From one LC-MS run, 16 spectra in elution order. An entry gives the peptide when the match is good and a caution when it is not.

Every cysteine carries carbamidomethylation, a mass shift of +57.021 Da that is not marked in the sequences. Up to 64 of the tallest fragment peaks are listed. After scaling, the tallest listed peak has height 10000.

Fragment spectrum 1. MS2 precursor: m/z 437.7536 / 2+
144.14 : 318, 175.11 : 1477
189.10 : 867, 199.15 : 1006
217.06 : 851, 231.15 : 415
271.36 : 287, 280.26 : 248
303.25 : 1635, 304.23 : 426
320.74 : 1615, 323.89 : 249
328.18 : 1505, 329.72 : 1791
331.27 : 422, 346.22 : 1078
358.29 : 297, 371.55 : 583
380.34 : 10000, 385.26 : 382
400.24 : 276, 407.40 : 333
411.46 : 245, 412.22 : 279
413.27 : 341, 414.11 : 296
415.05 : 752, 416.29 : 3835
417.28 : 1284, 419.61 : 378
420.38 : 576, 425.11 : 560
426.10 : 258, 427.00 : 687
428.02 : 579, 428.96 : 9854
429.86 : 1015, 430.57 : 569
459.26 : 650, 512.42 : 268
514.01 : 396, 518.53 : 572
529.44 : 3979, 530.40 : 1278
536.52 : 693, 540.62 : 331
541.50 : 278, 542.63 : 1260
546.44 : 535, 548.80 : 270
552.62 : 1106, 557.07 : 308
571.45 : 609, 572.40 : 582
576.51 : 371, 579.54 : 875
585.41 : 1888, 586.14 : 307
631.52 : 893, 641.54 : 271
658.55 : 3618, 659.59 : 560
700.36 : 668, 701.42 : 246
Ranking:
1. DTELLKR: very likely, 90%
Fragment matches:
175.11  y1
303.25  y2
416.29  y3
529.44  y4
658.55  y5
329.72  y5^2
380.34  y6^2
217.06  b2
346.22  b3
459.26  b4
700.36  b6
512.42  y4-NH3
320.74  y5-H2O^2
199.15  b2-H2O
328.18  b3-H2O
189.10  a2
428.96  precursor-H2O^2
417.28  y3 iso1
530.40  y4 iso1
659.59  y5 iso1
701.42  b6 iso1

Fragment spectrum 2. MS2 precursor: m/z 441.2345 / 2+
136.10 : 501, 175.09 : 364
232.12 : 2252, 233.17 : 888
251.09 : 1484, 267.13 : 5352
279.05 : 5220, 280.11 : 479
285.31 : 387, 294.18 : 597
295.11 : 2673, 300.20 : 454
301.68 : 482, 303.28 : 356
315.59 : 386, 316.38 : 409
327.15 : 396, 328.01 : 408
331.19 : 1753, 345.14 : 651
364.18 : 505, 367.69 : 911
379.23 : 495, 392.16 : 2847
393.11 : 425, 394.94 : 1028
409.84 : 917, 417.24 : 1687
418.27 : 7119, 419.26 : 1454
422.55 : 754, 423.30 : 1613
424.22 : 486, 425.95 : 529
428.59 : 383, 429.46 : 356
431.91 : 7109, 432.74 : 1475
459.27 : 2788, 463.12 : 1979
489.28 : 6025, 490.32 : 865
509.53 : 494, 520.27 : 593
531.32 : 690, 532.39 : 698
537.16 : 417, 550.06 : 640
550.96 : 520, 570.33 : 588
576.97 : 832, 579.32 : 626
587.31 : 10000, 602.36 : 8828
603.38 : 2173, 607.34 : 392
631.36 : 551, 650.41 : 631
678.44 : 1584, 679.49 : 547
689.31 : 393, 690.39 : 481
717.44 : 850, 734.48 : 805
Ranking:
1. FFQNLGR: very likely, 95%
Fragment matches:
175.09  y1
232.12  y2
345.14  y3
459.27  y4
587.31  y5
294.18  y5^2
734.48  y6
367.69  y6^2
295.11  b2
423.30  b3
537.16  b4
650.41  b5
327.15  y3-H2O
570.33  y5-NH3
520.27  b4-NH3
689.31  b6-H2O
690.39  b6-NH3
267.13  a2
431.91  precursor-H2O^2
424.22  b3 iso1

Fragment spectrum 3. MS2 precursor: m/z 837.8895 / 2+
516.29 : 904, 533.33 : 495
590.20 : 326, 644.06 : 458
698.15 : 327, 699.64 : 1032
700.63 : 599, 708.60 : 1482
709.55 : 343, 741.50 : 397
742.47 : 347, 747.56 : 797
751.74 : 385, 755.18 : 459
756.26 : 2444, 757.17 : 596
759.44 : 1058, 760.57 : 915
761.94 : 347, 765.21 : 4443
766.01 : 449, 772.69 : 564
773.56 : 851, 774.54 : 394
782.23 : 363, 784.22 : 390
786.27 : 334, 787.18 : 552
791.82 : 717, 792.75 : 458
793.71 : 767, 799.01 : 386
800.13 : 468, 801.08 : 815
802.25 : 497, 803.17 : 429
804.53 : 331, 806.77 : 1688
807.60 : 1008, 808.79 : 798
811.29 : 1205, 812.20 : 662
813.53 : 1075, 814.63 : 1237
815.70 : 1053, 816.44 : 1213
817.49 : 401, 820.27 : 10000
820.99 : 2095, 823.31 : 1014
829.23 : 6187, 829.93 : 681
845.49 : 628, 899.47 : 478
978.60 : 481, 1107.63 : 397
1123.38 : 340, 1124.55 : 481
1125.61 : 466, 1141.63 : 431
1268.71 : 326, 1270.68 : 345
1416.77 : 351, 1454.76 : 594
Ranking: no confident match

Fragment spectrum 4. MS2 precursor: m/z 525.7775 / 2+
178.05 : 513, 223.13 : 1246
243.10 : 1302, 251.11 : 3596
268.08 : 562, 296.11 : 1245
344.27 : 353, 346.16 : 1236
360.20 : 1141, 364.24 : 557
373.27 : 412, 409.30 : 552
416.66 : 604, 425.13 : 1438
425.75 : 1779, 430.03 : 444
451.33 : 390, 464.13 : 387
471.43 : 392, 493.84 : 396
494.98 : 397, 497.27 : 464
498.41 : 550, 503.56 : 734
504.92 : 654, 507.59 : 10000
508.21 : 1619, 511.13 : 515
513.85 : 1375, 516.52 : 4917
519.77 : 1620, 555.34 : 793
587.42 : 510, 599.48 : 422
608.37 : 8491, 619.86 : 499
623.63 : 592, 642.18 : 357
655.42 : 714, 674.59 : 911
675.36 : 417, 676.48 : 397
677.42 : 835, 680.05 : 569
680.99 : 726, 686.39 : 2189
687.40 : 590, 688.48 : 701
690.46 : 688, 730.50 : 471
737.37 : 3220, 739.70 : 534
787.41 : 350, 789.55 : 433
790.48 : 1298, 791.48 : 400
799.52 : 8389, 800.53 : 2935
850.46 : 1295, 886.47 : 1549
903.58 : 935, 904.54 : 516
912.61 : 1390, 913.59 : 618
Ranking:
1. EALETFGGVK: very likely, 95%
Fragment matches:
360.20  y4
608.37  y6
737.37  y7
850.46  y8
425.75  y8^2
903.58  y9-H2O
296.11  b3-H2O
425.13  b4-H2O
787.41  b8-H2O
886.47  b9-H2O
516.52  precursor-H2O^2

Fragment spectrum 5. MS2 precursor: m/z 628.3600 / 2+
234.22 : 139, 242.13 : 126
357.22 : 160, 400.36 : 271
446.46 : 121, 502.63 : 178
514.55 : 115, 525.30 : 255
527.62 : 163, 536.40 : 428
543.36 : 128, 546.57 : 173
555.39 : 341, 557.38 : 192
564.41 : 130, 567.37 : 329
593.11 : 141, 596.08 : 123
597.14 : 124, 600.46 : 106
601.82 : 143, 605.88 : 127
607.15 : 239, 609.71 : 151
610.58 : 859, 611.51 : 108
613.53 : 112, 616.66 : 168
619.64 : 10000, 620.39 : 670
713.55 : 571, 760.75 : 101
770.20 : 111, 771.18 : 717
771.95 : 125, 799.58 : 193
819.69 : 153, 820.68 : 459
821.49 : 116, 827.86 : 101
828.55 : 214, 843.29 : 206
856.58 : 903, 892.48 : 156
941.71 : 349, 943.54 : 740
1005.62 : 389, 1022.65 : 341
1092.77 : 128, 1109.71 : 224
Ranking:
1. QWIDRPLISK: very likely, 95%
Fragment matches:
713.55  y6
828.55  y7
941.71  y8
1022.65  b8
525.30  b4-H2O
1005.62  b8-NH3
400.36  a3
619.64  precursor-H2O^2

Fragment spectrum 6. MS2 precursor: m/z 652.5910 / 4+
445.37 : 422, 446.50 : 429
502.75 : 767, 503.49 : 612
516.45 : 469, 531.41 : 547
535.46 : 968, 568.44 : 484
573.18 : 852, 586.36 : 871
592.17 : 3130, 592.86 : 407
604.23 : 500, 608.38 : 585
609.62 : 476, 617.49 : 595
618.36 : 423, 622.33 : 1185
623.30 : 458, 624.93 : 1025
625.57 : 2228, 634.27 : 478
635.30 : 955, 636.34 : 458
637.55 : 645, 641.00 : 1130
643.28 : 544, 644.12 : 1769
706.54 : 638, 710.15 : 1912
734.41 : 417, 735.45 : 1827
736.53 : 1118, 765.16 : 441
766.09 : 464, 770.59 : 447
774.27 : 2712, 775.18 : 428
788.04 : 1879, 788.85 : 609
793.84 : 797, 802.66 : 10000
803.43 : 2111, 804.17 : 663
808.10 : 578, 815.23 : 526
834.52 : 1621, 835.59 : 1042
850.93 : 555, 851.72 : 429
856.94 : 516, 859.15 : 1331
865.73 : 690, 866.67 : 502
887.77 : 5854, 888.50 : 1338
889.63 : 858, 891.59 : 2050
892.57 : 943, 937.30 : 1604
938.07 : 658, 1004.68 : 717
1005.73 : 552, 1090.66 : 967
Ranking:
1. KGYCLLVGIGQNSTEQDADVIAKK: very likely, 90%
Fragment matches:
710.15  y13^2
774.27  y14^2
802.66  y15^2
535.46  y15^3
859.15  y16^2
573.18  y16^3
887.77  y17^2
592.17  y17^3
937.30  y18^2
622.33  b5
735.45  b6
834.52  b7
891.59  b8
1004.68  b9
623.30  b5 iso1
736.53  b6 iso1
835.59  b7 iso1
892.57  b8 iso1
1005.73  b9 iso1

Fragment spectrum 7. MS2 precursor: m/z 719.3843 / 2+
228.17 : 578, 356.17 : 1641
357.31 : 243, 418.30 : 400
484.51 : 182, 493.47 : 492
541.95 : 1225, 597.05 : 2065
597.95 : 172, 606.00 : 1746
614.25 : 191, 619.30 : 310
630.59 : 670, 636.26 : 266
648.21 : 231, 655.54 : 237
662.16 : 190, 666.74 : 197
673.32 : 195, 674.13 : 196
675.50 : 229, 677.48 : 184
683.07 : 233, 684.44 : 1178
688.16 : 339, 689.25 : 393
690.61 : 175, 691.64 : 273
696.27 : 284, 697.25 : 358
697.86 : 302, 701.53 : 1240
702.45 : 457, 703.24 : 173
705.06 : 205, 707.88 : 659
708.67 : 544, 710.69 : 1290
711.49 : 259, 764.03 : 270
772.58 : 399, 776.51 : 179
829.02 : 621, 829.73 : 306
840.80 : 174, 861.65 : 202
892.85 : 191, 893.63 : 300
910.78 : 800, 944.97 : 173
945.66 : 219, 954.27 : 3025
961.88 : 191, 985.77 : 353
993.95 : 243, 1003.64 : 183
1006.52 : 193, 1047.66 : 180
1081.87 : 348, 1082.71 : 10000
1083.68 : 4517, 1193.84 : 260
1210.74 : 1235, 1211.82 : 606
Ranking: unidentified

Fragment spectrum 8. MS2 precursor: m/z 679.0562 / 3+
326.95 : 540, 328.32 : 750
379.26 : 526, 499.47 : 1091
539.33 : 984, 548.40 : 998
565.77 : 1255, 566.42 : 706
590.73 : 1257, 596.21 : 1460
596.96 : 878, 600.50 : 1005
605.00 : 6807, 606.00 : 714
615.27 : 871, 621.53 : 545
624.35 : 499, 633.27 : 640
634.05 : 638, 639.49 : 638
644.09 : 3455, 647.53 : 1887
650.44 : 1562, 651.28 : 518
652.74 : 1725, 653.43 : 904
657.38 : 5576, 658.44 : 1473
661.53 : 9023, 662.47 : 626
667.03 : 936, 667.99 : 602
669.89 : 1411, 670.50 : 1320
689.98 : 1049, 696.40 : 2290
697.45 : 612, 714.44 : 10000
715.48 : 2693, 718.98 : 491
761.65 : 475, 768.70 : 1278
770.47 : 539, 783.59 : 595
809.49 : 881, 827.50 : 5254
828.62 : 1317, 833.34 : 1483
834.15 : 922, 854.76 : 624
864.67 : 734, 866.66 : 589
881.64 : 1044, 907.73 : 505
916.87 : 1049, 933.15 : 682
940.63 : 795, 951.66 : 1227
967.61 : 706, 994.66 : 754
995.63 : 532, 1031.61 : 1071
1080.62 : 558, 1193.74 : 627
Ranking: unknown

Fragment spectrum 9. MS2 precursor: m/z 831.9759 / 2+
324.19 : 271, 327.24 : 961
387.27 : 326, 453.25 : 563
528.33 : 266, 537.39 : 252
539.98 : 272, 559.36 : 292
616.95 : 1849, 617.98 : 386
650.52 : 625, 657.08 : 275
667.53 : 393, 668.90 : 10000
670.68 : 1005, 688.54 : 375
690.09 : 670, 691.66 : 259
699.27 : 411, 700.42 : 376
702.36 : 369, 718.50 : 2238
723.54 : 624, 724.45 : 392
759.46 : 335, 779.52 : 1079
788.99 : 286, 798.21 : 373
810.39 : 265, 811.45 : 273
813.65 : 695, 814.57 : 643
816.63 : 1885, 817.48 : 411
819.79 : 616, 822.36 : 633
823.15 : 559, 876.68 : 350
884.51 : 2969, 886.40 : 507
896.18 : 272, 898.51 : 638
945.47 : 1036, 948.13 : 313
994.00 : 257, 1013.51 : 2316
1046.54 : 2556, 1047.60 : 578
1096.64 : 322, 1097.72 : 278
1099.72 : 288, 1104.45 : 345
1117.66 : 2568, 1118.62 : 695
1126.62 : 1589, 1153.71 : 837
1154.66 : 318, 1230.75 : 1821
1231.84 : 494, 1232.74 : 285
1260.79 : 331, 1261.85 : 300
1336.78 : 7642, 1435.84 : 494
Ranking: unknown

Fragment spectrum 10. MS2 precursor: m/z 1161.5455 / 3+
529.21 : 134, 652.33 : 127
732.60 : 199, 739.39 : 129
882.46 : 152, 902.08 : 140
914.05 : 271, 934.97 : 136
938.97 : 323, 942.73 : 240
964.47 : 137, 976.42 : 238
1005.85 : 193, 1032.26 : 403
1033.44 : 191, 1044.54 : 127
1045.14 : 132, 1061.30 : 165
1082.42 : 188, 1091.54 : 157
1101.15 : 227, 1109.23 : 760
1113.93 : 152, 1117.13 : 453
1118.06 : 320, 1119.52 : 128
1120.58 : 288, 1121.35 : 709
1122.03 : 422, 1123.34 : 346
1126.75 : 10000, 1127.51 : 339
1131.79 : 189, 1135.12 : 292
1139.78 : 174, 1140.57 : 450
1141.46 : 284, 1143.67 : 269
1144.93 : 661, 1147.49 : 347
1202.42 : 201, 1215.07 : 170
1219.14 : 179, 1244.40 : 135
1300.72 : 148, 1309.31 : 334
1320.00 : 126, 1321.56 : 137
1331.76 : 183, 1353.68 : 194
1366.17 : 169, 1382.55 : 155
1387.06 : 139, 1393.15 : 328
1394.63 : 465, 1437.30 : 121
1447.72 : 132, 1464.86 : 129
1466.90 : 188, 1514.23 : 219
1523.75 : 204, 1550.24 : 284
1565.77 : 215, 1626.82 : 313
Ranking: no peptide assigned

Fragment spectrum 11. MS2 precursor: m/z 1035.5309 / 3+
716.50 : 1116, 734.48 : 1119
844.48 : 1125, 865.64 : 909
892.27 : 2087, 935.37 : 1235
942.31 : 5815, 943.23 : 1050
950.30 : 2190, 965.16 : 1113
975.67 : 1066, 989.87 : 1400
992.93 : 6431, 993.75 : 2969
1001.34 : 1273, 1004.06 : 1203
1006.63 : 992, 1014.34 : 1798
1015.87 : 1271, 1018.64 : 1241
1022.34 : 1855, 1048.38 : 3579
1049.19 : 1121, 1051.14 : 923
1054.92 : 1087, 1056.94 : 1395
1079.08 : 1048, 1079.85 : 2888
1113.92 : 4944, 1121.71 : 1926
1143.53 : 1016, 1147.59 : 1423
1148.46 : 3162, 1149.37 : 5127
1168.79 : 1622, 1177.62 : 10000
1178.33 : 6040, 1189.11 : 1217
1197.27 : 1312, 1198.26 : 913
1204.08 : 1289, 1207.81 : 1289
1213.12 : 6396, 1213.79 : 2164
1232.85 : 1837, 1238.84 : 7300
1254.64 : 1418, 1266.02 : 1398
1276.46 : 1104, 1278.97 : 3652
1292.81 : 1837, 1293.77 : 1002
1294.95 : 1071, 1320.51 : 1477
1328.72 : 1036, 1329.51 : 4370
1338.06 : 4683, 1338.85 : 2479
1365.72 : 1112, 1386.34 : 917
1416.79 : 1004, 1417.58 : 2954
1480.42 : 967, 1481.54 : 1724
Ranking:
1. STFLTMAGALQTPTSGHILINNQDITTMK: likely, 75%
Fragment matches:
1177.62  y10
942.31  y17^2
992.93  y18^2
1056.94  y19^2
1148.46  y21^2
1213.12  y23^2
1328.72  y25^2
1121.71  b11
734.48  b7-H2O

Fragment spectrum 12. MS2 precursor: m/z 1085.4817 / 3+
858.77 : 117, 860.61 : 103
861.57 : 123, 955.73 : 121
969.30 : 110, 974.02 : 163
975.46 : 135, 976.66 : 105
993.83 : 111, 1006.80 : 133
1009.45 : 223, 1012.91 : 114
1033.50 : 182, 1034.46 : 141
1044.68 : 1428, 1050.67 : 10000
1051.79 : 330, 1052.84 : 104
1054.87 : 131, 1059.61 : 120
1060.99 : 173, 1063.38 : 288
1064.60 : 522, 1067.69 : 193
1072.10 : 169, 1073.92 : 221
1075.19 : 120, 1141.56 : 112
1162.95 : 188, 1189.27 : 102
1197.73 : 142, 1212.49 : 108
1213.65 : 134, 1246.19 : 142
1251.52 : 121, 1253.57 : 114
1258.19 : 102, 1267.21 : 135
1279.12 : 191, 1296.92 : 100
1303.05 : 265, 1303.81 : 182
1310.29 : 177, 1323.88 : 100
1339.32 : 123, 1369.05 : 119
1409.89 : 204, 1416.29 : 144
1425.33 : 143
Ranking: unknown

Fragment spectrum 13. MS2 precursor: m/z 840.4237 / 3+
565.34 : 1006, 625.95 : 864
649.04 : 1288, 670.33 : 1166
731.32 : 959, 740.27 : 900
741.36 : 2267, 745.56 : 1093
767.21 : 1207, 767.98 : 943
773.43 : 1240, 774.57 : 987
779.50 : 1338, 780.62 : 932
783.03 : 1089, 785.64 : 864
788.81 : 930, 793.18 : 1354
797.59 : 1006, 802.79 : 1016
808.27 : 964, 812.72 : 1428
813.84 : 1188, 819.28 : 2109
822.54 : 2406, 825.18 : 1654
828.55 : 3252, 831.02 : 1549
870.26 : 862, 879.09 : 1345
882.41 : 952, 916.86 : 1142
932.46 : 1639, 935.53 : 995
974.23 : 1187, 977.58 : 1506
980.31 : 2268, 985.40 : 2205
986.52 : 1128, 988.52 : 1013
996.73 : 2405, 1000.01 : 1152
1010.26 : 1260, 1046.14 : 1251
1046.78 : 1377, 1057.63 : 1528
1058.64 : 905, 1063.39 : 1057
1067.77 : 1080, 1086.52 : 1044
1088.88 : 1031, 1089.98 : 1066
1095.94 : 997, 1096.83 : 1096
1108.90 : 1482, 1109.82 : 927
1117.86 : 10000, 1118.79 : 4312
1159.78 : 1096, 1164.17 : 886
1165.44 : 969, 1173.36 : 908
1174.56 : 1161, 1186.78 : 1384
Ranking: unassigned

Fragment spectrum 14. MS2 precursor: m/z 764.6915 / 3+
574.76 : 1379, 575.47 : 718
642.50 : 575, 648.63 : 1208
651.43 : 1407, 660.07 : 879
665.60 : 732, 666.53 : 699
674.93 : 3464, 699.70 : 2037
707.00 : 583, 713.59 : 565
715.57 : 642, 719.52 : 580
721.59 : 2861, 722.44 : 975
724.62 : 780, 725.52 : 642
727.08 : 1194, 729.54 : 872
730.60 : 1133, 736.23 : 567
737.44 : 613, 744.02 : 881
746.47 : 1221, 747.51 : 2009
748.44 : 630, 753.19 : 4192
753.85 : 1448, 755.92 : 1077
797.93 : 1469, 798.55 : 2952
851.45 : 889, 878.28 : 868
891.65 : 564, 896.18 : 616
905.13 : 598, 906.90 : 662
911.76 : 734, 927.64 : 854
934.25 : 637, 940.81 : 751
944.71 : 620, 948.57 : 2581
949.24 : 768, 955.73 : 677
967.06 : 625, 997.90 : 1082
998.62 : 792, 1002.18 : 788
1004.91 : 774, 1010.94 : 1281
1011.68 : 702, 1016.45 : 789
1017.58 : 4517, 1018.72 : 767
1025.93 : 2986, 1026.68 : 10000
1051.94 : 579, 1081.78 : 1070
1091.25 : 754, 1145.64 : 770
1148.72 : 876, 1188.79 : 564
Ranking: no reliable match

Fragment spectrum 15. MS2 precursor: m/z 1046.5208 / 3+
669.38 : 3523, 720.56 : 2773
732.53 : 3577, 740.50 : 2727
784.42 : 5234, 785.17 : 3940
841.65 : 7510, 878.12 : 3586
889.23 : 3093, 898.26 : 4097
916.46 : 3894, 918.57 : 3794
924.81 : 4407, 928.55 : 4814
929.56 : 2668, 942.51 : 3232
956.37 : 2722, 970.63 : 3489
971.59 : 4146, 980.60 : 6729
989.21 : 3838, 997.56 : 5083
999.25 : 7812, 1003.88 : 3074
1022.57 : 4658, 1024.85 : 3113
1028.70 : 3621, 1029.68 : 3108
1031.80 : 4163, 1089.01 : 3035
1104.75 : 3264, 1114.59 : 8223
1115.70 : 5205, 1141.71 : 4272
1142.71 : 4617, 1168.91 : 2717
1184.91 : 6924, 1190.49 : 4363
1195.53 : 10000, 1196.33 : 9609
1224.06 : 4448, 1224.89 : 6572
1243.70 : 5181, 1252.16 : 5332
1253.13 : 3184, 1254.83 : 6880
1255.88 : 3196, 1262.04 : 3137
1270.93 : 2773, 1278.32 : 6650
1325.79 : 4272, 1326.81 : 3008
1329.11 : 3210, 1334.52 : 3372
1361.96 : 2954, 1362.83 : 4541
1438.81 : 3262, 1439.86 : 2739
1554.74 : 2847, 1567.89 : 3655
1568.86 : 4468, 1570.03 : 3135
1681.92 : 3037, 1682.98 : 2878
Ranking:
1. LKNDEVSELILAMNPNLEGESTAMYISR: toss-up, 50%
2. LKSDEVNELILAMNPNLEGESTAMYISR: toss-up, 45%
More than one sequence is compatible with the scan.
Fragment matches, assuming the first:
669.38  y5
740.50  y6
928.55  y8
1114.59  y10
1243.70  y11
1567.89  y14
784.42  y14^2
1681.92  y15
942.51  y17^2
999.25  y18^2
1334.52  y24^2
1028.70  b9
1141.71  b10
1254.83  b11
1325.79  b12
841.65  y15^2 or y7
1438.81  b26^2 or b13-H2O
929.56  y8 iso1
1115.70  y10 iso1
1255.88  b11 iso1
1326.81  b12 iso1
1682.98  y15 iso1

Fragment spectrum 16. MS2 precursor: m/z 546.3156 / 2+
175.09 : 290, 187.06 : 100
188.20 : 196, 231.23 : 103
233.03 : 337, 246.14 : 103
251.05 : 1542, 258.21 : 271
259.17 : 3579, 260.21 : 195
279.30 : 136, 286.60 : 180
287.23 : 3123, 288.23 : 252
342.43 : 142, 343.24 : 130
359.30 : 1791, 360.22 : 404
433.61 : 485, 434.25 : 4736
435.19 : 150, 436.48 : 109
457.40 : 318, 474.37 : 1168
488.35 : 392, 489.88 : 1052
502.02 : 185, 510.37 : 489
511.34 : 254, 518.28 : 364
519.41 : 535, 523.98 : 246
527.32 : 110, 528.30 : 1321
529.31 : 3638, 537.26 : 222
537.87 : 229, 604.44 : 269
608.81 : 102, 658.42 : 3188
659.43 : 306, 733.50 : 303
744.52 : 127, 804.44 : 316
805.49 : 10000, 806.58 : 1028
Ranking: unassigned

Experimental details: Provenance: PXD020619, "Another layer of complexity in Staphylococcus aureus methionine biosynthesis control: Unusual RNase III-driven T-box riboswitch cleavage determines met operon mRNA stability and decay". Sample source (organism): Staphylococcus aureus subsp. aureus str. Newman. Glass-bead lysis, TCEP reduction, iodoacetamide alkylation, tryptic in-solution digest, C18 ZipTip desalting; nanoLC (20 cm C18, 180 min acetonitrile gradient) on Orbitrap Elite/Velos Pro, full scan at 60,000 resolution, top-20 CID MS/MS in ion trap. Sample details: strain: Newman; material: cells; medium: chemically defined medium without methionine; treatment: methionine addition after methionine deprivation; dose: 10 mM methionine; time: 240 min after methionine addition; method: Orbitrap Elite, label-free. The digestion used trypsin. The method of fragmentation was CID. Fragments were measured at unit resolution, so match them within 0.5 m/z.